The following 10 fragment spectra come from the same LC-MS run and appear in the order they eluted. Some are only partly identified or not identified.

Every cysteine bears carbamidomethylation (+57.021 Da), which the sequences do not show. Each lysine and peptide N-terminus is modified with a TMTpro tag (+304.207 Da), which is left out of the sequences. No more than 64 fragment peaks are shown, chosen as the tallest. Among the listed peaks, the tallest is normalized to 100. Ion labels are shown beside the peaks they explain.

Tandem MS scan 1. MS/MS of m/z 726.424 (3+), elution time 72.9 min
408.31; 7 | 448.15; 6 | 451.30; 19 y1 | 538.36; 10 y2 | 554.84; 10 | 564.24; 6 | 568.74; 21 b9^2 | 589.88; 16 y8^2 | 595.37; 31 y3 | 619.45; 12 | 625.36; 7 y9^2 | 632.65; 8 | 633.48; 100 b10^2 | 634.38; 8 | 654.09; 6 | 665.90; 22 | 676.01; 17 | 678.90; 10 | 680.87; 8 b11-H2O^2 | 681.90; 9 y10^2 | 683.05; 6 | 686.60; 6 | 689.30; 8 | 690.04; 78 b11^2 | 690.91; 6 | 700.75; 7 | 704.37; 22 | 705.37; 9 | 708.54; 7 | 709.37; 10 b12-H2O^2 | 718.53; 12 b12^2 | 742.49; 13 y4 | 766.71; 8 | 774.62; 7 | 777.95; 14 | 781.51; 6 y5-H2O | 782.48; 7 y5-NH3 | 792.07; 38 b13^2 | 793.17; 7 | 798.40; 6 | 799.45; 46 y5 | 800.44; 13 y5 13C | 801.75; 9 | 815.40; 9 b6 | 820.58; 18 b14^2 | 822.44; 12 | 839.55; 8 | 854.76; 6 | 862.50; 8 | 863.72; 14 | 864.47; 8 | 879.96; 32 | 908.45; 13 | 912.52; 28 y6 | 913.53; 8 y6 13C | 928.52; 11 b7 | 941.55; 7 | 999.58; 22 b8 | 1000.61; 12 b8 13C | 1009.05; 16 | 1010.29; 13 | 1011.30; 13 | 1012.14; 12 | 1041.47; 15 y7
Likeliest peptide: AGPTALLAHEIGFGSK, very high, 99%

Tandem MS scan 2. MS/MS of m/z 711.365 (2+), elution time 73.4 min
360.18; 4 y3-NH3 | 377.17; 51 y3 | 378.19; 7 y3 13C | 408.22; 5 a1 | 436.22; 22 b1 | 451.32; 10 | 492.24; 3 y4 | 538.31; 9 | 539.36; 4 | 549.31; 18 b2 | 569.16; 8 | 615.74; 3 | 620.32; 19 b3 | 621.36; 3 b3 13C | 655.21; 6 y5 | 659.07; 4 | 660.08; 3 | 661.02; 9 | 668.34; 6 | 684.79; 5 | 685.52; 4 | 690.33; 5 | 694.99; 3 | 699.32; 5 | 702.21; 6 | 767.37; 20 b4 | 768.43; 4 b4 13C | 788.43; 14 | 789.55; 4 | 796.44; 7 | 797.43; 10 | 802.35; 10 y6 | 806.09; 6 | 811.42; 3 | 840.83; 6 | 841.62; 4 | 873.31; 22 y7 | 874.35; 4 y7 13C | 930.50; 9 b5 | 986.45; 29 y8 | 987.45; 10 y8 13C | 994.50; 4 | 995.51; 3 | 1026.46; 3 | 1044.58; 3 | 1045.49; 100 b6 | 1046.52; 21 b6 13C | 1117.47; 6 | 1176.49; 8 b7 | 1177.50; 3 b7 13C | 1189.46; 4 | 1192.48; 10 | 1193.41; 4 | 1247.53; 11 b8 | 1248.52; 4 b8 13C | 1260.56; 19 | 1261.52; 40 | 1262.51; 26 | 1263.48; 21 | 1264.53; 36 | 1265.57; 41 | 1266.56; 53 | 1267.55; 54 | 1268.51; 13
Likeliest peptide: MIAFYDMAR, very high, 99%

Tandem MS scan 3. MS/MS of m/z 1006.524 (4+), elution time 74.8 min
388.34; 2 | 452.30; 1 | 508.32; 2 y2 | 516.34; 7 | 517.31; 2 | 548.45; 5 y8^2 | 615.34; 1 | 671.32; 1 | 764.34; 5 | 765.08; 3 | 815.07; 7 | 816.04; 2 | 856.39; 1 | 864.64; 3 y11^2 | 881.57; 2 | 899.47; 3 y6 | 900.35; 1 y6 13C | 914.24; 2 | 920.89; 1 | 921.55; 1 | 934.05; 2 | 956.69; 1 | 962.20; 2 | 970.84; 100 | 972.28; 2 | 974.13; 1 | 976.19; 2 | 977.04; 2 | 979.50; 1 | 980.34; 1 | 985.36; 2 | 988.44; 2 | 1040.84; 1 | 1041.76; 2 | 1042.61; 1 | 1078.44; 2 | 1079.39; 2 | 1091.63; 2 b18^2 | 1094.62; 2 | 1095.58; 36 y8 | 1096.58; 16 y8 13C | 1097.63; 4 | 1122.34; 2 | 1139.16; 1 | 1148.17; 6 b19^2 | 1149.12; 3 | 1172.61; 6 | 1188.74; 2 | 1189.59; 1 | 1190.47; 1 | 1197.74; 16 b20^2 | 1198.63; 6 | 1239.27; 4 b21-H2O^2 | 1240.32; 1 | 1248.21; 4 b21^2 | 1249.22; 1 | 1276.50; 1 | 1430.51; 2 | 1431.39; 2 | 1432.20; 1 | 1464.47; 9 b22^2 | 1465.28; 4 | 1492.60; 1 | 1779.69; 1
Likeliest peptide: FFTTGSDSESESSLSGEELVTKPVGGNYGK picked at isotope +1, very high, 99%

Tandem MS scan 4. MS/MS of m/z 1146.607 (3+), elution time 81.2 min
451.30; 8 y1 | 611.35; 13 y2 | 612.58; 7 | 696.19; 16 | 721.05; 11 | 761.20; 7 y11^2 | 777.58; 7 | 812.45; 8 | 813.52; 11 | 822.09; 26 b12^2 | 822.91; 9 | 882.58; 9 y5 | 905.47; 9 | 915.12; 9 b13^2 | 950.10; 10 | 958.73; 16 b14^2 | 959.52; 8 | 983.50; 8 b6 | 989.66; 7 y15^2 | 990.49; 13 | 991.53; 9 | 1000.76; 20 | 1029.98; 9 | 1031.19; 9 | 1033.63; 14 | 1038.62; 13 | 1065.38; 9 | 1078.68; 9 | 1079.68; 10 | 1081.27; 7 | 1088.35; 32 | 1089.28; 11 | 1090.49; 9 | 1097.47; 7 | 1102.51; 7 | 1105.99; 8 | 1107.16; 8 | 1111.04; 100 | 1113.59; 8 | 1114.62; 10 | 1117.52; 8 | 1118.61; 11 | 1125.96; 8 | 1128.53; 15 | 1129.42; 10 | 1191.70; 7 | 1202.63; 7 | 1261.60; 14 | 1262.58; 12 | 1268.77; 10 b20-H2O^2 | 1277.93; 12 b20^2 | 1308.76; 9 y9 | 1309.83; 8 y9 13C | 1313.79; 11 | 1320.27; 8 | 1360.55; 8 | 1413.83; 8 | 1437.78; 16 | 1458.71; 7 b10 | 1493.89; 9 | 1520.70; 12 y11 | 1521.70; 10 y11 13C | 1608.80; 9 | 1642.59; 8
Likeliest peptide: LQGHQDQIFSLAWSPDGQQLATVCK picked at isotope +2, high, 85%

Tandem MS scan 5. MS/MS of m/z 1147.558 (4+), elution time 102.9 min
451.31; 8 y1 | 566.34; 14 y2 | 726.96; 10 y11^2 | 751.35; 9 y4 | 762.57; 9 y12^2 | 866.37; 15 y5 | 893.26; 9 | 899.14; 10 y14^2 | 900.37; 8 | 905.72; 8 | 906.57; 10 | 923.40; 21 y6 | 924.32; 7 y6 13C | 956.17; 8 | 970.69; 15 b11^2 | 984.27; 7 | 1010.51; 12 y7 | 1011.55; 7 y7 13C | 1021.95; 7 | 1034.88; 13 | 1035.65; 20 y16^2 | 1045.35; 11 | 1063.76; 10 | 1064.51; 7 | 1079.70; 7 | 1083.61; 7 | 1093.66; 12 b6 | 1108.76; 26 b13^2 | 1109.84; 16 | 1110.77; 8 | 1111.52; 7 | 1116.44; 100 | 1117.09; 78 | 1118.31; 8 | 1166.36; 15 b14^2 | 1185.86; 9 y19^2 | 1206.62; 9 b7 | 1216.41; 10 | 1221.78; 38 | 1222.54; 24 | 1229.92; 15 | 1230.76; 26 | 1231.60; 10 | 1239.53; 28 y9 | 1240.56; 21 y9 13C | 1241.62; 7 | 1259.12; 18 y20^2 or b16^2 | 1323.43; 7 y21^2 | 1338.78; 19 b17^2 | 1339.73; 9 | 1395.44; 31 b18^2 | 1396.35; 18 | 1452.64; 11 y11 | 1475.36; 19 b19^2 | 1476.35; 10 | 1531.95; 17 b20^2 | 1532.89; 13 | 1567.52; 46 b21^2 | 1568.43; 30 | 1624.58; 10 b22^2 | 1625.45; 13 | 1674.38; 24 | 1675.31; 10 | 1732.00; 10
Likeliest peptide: DWWSTILGDKEEFDQGCLCLANVDNSGN[Deamidated]GQDK picked at isotope +2, high, 90%

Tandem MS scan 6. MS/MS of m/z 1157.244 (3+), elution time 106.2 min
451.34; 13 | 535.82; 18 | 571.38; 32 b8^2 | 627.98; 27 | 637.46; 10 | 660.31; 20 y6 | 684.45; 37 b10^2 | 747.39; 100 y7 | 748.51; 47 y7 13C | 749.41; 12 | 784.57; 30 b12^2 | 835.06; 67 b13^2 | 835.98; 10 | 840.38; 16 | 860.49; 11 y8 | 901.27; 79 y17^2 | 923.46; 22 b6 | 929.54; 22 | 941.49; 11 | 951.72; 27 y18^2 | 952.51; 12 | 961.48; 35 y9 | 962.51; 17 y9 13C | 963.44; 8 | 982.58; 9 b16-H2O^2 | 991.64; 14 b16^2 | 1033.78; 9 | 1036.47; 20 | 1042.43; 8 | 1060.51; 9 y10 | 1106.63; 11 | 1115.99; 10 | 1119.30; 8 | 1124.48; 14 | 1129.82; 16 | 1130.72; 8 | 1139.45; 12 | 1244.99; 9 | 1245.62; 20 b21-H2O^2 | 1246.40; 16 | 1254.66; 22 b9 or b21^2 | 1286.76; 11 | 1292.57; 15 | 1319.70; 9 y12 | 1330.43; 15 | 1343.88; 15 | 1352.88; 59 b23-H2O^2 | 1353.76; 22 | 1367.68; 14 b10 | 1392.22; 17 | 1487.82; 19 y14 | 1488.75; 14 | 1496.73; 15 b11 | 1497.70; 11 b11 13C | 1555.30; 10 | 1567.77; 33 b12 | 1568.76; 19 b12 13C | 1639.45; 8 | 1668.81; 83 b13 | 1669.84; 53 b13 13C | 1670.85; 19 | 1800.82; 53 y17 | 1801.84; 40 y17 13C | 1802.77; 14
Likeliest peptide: MGMEAVM[Oxidation]ALLEATPDTPACVVTLSGNQSVR picked at isotope +1, low, 40%; M[Oxidation]GMEAVMALLEATPDTPACVVTLSGNQSVR picked at isotope +1, very low, 30%; MGM[Oxidation]EAVMALLEATPDTPACVVTLSGNQSVR picked at isotope +1, very low, 20%

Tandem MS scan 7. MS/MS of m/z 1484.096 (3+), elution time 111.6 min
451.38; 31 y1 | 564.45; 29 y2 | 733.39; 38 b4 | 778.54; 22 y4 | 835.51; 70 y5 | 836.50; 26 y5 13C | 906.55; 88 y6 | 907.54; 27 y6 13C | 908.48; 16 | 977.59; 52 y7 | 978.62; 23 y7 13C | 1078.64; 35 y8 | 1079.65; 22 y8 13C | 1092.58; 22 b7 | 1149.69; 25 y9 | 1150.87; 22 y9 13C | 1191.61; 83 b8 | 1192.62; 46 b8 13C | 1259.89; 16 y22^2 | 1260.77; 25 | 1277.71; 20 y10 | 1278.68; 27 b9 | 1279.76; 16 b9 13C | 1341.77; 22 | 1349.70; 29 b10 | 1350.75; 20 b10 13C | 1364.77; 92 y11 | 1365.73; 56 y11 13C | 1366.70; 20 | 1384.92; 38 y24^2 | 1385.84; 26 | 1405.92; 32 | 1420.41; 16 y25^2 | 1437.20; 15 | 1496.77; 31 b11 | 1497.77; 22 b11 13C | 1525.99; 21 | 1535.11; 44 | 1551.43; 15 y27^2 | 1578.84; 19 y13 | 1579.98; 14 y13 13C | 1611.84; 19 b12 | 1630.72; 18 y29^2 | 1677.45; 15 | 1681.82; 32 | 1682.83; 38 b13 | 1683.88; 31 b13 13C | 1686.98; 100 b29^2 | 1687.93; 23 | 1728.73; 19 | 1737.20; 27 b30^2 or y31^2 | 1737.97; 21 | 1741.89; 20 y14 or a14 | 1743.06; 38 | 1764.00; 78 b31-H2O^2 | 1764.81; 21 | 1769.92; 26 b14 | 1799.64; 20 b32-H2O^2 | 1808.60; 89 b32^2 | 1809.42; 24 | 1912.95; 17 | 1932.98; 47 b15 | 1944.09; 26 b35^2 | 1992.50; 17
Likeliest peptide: ATQQPFDVSAFN[Deamidated]ASYSDSGLFGIYTISQATAAGDVIK, low, 60%; ATQQPFDVSAFNASYSDSGLFGIYTISQATAAGDVIK picked at isotope +1, very low, 15%; ATQQPFDVSAFNASYSDSGLFGIYTISQ[Deamidated]ATAAGDVIK, very low, 10%

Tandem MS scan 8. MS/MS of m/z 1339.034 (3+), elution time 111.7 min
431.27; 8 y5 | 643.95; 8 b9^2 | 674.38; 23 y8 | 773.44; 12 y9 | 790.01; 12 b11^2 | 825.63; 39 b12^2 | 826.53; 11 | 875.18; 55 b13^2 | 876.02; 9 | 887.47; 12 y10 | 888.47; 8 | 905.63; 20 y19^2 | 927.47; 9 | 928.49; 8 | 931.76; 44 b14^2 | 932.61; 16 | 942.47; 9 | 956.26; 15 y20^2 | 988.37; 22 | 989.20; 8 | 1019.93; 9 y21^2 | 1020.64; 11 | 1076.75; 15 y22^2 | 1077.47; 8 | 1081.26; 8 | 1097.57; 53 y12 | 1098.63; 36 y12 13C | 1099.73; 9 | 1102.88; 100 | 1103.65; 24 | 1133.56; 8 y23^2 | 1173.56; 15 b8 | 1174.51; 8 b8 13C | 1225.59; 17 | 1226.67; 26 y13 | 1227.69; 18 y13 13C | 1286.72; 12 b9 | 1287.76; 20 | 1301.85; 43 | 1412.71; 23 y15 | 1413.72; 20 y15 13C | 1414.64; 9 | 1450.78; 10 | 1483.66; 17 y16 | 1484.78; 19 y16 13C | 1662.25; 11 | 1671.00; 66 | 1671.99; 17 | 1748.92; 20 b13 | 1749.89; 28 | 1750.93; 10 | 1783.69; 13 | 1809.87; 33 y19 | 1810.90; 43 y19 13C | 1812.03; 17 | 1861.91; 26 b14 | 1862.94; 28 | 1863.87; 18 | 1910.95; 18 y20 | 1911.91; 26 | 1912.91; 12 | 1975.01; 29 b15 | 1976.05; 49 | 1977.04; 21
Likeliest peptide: GLDYYTGVIYEAVLLQTPTQAGEEPLNVGSVAAGGR picked at isotope +2, moderate, 80%

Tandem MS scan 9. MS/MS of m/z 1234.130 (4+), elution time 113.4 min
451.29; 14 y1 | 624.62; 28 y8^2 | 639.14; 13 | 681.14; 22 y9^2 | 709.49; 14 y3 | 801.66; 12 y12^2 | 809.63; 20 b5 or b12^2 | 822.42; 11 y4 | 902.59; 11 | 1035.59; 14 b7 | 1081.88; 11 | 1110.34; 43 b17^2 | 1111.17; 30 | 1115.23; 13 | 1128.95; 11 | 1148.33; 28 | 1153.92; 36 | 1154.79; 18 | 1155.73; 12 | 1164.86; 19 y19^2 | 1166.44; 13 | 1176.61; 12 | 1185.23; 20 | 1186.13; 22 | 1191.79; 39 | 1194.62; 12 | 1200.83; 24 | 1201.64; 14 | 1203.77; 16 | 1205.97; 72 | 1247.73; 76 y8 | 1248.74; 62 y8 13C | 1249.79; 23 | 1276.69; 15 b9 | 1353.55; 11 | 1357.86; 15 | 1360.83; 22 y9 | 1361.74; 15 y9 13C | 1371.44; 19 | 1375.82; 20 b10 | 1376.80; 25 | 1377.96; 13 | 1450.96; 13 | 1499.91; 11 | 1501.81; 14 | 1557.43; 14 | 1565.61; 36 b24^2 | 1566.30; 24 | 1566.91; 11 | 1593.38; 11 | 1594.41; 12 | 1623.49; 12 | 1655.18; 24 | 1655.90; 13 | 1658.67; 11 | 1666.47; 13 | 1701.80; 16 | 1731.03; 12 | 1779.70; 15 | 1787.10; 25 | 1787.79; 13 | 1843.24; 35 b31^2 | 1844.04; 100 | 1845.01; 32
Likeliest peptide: FNAGDLLQIVNQDDANWWQACHVEGGSAGLIPSQLLEEK picked at isotope +2, low, 40%; FNAGDLLQIVNQDDAN[Deamidated]WWQACHVEGGSAGLIPSQLLEEK picked at isotope +1, very low, 15%; FNAGDLLQIVN[Deamidated]QDDANWWQACHVEGGSAGLIPSQLLEEK picked at isotope +1, very low, 15%; FNAGDLLQIVNQDDANWWQ[Deamidated]ACHVEGGSAGLIPSQLLEEK picked at isotope +1, very low, 10%

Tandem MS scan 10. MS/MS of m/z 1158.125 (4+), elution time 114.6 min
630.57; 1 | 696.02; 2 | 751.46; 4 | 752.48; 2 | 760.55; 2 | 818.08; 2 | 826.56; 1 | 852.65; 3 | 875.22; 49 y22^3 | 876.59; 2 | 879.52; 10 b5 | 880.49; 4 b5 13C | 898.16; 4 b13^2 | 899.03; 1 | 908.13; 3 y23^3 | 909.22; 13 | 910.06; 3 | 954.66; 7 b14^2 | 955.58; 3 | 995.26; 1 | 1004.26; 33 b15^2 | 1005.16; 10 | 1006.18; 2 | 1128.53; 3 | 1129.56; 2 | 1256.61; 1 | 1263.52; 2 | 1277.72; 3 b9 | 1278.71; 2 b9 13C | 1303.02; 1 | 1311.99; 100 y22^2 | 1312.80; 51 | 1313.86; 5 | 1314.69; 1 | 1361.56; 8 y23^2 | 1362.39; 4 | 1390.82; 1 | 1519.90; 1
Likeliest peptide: LFSVQPDSVLEDCLVPPDSEIVFPLDIGVVGHVAQTK picked at isotope +1, low, 55%

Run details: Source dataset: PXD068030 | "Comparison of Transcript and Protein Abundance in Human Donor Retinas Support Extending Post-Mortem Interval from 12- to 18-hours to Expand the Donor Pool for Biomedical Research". The biological source of the sample is Homo sapiens. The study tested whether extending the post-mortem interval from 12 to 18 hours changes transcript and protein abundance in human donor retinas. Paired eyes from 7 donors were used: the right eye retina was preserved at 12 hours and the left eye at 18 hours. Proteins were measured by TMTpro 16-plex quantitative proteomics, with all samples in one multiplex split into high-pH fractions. Experimental condition: material: retina (macular punch inferior to fovea); mixed in multiplex: post-mortem interval 12 h and 18 h, 7 donors; fraction: high pH fraction 31% acetonitrile. The enzyme used for digestion was trypsin. Peptides were fragmented with CID and the spectra were recorded on Orbitrap Eclipse. Fragments were measured at unit resolution, so match them within 0.5 m/z.